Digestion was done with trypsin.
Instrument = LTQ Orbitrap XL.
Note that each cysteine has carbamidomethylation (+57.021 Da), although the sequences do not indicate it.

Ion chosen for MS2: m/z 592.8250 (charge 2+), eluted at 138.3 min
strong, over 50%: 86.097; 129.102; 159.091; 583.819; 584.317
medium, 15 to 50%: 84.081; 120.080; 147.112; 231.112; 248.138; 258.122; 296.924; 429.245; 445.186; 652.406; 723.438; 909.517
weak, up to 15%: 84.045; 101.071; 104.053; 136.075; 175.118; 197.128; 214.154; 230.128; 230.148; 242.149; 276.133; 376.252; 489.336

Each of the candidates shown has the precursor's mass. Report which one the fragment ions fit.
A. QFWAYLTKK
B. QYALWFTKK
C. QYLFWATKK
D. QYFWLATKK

Choice A (QFWAYLTKK). The number of matched b and y ions is 7 for A, 2 for B, 2 for C and 2 for D.

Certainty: confident
Assigned peaks: imm Q-NH3 (84.045) | imm K-NH3 (84.081) | imm L/I (86.097) | a_1+ (101.071) | imm F (120.080) | y_1-H2O+ (129.102) | imm Y (136.075) | y_1+ (147.112) | imm W (159.091) | int. TK (230.148) | a_2+ (248.138) | b_2-H2O+ (258.122) | b_2+ (276.133) | y_3+ (376.252) | b_3-NH3+ (445.186) | y_4+ (489.336) | precursor-H2O++ (583.819) | precursor-NH3++ (584.317) | y_5+ (652.406) | y_6+ (723.438) | y_7+ (909.517)